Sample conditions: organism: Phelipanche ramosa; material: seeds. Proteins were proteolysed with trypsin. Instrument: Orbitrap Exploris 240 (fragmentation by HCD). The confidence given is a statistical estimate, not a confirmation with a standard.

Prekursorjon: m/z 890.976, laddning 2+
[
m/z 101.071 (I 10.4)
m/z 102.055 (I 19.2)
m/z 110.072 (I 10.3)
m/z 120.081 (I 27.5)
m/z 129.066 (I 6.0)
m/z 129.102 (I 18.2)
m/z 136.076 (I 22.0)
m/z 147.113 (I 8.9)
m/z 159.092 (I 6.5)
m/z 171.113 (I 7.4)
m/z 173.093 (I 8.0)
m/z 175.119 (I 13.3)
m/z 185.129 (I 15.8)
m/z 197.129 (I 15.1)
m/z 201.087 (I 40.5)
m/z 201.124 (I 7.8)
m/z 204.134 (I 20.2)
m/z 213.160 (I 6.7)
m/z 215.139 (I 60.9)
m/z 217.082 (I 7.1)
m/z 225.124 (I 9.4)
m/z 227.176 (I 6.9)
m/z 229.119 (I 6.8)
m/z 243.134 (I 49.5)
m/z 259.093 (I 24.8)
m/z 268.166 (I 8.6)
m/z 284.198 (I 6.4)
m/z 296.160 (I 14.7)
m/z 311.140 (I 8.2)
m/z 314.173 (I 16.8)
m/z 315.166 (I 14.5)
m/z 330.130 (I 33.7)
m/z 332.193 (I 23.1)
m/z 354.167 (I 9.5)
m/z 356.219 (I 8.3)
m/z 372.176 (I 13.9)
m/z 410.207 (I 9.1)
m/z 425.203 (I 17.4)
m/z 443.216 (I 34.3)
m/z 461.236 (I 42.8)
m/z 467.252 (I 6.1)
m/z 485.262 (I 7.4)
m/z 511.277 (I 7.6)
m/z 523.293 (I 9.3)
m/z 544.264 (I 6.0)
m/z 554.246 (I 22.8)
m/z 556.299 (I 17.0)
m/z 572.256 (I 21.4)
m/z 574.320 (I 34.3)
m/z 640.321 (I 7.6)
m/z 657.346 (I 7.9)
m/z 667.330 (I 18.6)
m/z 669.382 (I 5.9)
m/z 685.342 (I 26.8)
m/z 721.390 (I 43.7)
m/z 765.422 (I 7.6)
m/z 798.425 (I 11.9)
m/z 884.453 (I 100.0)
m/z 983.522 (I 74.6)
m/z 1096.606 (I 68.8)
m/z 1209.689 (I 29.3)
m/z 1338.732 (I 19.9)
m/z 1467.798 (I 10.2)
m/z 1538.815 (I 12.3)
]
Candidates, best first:
1. ELAEELLVYFIEQGK (prob. 0.99)
Modifications: none
Bond coverage: 13 of 14
Peak labels:
| m/z | ion |
|---|---|
| 101.071 | imm Q |
| 102.055 | a(1) |
| 120.081 | imm F |
| 129.102 | y(1)-H2O |
| 136.076 | imm Y |
| 147.113 | y(1) |
| 173.093 | AE-CO internal |
| 185.129 | LA internal |
| 201.087 | AE internal |
| 204.134 | y(2) |
| 213.160 | LV internal |
| 215.139 | a(2) |
| 225.124 | b(2)-H2O |
| 227.176 | LL internal |
| 243.134 | b(2) |
| 259.093 | EE internal |
| 296.160 | b(3)-H2O |
| 311.140 | YF internal |
| 314.173 | b(3) |
| 315.166 | y(3)-NH3 |
| 330.130 | AEE internal |
| 332.193 | y(3) |
| 354.167 | EEL-H2O internal |
| 356.219 | ELL internal |
| 372.176 | EEL internal |
| 410.207 | VYF internal |
| 425.203 | b(4)-H2O |
| 443.216 | b(4) |
| 461.236 | y(4) |
| 485.262 | EELL internal |
| 523.293 | LVYF internal |
| 544.264 | a(5) |
| 554.246 | b(5)-H2O |
| 572.256 | b(5) |
| 574.320 | y(5) |
| 657.346 | a(6) |
| 667.330 | b(6)-H2O |
| 685.342 | b(6) |
| 721.390 | y(6) |
| 798.425 | b(7) |
| 884.453 | y(7) |
| 983.522 | y(8) |
| 1096.606 | y(9) |
| 1209.689 | y(10) |
| 1338.732 | y(11) |
| 1538.815 | y(13) |